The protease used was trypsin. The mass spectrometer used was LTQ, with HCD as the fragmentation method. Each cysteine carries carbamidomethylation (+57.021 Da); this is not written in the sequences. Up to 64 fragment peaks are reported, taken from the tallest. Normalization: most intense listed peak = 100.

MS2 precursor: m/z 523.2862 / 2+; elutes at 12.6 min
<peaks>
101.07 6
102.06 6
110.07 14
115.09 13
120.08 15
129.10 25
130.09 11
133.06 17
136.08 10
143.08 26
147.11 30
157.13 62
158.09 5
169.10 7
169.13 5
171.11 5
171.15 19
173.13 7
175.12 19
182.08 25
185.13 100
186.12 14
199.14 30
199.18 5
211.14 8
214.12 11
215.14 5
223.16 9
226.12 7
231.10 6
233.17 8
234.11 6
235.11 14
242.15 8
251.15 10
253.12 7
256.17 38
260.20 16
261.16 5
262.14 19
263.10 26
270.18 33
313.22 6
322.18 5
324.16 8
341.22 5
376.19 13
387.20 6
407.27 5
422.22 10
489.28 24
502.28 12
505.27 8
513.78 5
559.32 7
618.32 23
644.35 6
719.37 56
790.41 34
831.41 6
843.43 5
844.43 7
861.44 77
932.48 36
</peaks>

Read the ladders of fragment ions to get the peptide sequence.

The 2+ precursor at m/z 523.2862 corresponds to a neutral mass of 1044.558 Da.

The y-ion series, read from the C-terminus, with a start of 19.018 (water plus a proton):
y1 175.12: +156.10 = R
y3 376.19: +201.07 = maybe N + S; order not shown
y4 489.28: +113.09 = L/I
y5 618.32: +129.04 = E
y6 719.37: +101.05 = T
y7 790.41: +71.04 = A
y8 861.44: +71.03 = A
y9 932.48: +71.04 = A
Gap from the last y ion to MH+: 113.09 = L/I

We read the b series from the N-terminus, starting from a proton (1.007):
b2 185.13: +184.12 = maybe A + L/I; order not shown
b3 256.17: +71.04 = A

Together the steps give LAAATEL{201.07}R, with each open stretch written as its mass. Read L as L or I.

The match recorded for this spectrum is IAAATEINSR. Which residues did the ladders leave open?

Gap 201.07 -> NS (201.075)
Calculated mass 1044.556 Da; observed 1044.558 Da.

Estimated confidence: 99%
Fragment annotation: {"b2": 185.13, "y8": 861.44, "a2": 157.13, "y6": 719.37, "b3": 256.17, "y9": 932.48, "y7": 790.41, "internal-AA": 143.08, "y4": 489.28, "y5": 618.32, "y1": 175.12, "internal-AA-CO": 115.09, "y3": 376.19, "internal-AAA": 214.12, "y8-H2O++": 422.22, "internal-TE": 231.10, "Imm-E": 102.06, "y8-H2O": 843.43, "y1-NH3": 158.09}